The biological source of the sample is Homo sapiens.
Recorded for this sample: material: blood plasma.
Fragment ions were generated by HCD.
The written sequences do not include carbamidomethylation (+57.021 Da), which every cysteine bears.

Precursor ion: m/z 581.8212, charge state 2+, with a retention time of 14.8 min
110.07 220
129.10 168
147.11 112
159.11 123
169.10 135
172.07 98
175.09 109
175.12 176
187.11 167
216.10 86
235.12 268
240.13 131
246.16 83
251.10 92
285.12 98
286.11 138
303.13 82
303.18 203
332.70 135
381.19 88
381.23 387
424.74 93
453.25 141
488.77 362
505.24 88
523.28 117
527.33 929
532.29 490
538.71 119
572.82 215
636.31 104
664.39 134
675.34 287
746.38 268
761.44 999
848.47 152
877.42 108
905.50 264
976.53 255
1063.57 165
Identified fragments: 175.12: y1 +R; 246.16: y2 +A; 527.33: y5 +PAI; 664.39: y6 +H; 332.70: y6²⁺; 761.44: y7 +P; 381.23: y7²⁺; 848.47: y8 +S; 424.74: y8²⁺; 905.50: y9 +G; 453.25: y9²⁺; 976.53: y10 +A; 488.77: y10²⁺; 1063.57: y11 +S; 532.29: y11²⁺; 187.11: b2 +VS; 636.31: b7; 523.28: y11-H2O²⁺; 169.10: b2-H2O; 240.13: b3-H2O; 159.11: a2; 572.82: precursor-H2O²⁺; 216.10: internal-SAG; 235.12: internal-PH; 303.13: internal-SAGS; 110.07: imm H
ID: VSAGSPHPAIAR
Confidence: very strong
Not ruled out: n/a
Mods: none | Error: +2.1 ppm | Cleavages seen: 9 of 11
Probably mixed in: NGNMAGISDQR, charge 2, m/z 581.77; its peaks: 172.07: b2; 286.11: b3; 303.18: y2; 505.24: y4; 675.34: y6; 746.38: y7; 877.42: y8